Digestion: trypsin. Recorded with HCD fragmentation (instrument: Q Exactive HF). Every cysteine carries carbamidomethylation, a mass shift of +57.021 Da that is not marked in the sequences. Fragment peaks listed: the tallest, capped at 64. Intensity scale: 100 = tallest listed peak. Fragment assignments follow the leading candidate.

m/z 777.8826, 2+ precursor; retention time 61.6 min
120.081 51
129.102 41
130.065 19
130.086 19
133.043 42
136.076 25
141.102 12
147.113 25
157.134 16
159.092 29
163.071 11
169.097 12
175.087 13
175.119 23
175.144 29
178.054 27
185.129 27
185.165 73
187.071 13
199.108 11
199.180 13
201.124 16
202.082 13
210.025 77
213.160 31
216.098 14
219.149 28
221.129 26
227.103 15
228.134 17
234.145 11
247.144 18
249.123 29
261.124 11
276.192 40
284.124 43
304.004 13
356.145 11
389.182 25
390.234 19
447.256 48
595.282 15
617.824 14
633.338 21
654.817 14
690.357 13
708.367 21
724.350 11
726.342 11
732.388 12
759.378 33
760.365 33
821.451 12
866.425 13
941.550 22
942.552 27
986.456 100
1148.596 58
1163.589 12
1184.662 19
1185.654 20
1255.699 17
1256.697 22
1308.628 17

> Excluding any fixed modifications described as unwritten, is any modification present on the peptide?
The answer is no.

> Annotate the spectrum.
- y1, 175.119
- y5, 595.282
- y6, 708.367
- y7, 821.451
- y10, 1148.596
- y11, 1308.628
- y11 2+, 654.817
- b2, 247.144
- y6-H2O, 690.357
- a2, 219.149
- Imm-F, 120.081
- Imm-C(cam), 133.043

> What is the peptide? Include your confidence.
FVCPTEIIAFSDR
Confidence: very strong, 99%

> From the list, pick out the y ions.
y1, y5, y6, y7, y10 and y11.

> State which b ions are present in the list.
b2.

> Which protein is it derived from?
Peroxiredoxin-1 (PRDX1, Q06830), residues 50 to 62.

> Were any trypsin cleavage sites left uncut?
Zero.